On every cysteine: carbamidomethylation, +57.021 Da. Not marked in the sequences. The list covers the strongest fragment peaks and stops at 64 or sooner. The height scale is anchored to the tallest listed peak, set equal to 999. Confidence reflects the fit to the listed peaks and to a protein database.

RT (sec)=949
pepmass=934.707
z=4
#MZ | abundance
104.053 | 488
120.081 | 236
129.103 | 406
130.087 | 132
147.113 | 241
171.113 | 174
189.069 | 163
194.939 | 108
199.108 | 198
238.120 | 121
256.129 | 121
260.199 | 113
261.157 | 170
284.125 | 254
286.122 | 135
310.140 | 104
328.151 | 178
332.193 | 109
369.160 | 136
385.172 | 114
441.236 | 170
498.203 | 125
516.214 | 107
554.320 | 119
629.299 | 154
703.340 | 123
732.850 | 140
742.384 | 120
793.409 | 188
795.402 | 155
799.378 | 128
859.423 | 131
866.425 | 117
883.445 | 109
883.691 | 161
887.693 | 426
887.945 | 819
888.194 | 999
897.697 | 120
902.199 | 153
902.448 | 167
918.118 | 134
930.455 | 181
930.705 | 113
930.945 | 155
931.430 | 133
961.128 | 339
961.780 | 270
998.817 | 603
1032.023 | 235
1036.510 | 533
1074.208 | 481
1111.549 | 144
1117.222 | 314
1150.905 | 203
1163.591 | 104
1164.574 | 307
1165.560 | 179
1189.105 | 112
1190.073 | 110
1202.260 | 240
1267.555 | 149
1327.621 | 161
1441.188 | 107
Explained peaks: 147.113 = y1 +K | 261.157 = y2 +N | 332.193 = y3 +A | 703.340 = y6 +QNE | 1164.574 = y11 | 1327.621 = y12 +Y | 732.850 = y13++ +H | 1032.023 = y19++ | 1189.105 = y21++ +WK | 918.118 = y24+++ +MED | 1441.188 = y25++ +E | 961.128 = y25+++ | 998.817 = y26+++ +I | 1036.510 = y27+++ +L | 1074.208 = y28+++ +L | 1117.222 = y29+++ +E | 1150.905 = y30+++ +T | 887.693 = y31++++ +P | 1202.260 = y32+++ +G | 189.069 = b2 +MG | 286.122 = b3 +P | 516.214 = b5 +TE | 629.299 = b6 +L | 742.384 = b7 +L | 129.103 = y1-H2O | 130.087 = y1-NH3 | 369.160 = b4-H2O | 498.203 = b5-H2O | 930.455 = parent-NH3++++ | 171.113 = internal PT-CO | 199.108 = internal PT | 238.120 = internal GPT-H2O | 256.129 = internal GPT | 310.140 = internal PTE-H2O | 328.151 = internal PTE | 385.172 = internal GPTE | 441.236 = internal PTEL | 554.320 = internal PTELL | 104.053 = Imm-M | 120.081 = Imm-F | 887.945 = y31++++ 13C | 888.194 = y31++++ 13C2 | 930.705 = parent-NH3++++ 13C
Candidate sequences:
* MGPTELLIEMEDWKGDKVKAHYGGFTVQNEANK	0.99
Formula: C165H255N43O52S2
Calculated mass: 3734.8073 Da
Intensity explained: 77%
Cleavages seen: 18 of 32
Source protein: Fibrinogen beta chain (FGB, P02675)
Protein positions: 335-367
Species: Homo sapiens
Measured neutral mass: 3734.799 Da
Order taken from the database: M10-D12, W13-K14, G15-A20, G23-V27, Q28-E30

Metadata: Biological source: Homo sapiens. Protease used: trypsin. Method used for fragmentation: HCD.